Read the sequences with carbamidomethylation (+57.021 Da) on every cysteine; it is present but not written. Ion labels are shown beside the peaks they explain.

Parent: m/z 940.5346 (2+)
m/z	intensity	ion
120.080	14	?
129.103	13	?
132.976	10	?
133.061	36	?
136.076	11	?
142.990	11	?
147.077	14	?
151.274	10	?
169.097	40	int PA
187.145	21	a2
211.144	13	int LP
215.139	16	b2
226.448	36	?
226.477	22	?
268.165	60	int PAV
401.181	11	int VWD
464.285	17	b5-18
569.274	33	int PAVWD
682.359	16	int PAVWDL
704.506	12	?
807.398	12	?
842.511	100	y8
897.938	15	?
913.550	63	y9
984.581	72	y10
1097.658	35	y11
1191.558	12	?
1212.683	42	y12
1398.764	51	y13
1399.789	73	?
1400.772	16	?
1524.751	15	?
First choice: TLPAVWDLAAPSTVLAVR
Confidence: 0.90
Mods: none; Monoisotopic mass: 1879.0567 Da; Mass error: -1.1 ppm; Explained intensity: 64%; Backbone bonds with an ion: 7 of 17; Order taken from the database: T1-L2, P3-V5, P11-R18

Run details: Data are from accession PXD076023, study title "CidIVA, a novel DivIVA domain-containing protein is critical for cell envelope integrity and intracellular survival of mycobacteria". Cleavage enzyme: trypsin. Fragmentation: HCD; instrument: orbitrap.